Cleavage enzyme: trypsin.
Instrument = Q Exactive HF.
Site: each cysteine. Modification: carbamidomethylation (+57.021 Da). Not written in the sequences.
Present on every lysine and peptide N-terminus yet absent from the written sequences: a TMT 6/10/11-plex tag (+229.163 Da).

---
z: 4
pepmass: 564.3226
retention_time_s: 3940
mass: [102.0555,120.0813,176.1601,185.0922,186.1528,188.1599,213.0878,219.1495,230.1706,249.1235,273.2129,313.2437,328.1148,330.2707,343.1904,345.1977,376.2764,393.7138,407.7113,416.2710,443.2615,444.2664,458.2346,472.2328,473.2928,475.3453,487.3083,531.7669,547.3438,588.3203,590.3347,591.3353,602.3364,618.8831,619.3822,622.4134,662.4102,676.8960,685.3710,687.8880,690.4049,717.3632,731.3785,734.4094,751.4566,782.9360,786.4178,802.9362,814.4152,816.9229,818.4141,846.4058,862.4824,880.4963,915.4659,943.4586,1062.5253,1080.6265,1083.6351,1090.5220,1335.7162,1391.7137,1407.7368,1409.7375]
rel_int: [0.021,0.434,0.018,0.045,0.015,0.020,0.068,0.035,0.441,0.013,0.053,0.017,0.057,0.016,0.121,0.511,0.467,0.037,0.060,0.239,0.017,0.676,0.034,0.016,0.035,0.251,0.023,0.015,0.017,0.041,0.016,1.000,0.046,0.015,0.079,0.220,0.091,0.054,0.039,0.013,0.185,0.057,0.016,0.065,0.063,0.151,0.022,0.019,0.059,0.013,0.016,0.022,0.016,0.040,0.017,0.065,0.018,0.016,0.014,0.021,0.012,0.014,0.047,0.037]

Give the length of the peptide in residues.
Residues: 13.

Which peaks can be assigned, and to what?
* 376.28 = y(1) +K
* 475.35 = y(2) +V
* 622.41 = y(3) +F
* 751.46 = y(4) +E
* 880.50 = y(5) +E
* 619.38 = y(6) 2+ +K
* 676.90 = y(7) 2+ +D
* 734.41 = y(8) 2+ +D
* 782.94 = y(9) 2+ +P
* 345.20 = b(1) +D
* 444.27 = b(2) +V
* 591.34 = b(3) +F
* 690.40 = b(4) +V
* 687.89 = b(8) 2+
* 862.48 = y(5)-H2O
* 416.27 = a(2)
* 662.41 = a(4)
* 185.09 = internal PD-CO
* 213.09 = internal PD
* 328.11 = internal PDD
* 473.29 = internal DK
* 487.31 = internal KE
* 588.32 = internal DDK
* 602.34 = internal DKE
* 685.37 = internal PDDK
* 717.36 = internal DDKE
* 731.38 = internal DKEE
* 814.42 = internal PDDKE
* 943.46 = internal PDDKEE
* 102.06 = immonium E
* 120.08 = immonium F
* 230.17 = intact tag

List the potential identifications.
DVFVPDDKEEFVK [confident]

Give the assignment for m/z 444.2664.
For m/z 444.2664, the assignment is b(2): the first 2 residues (DV), charge 1+.

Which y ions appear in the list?
y1, y2, y3, y4, y5, y6, y7, y8 and y9.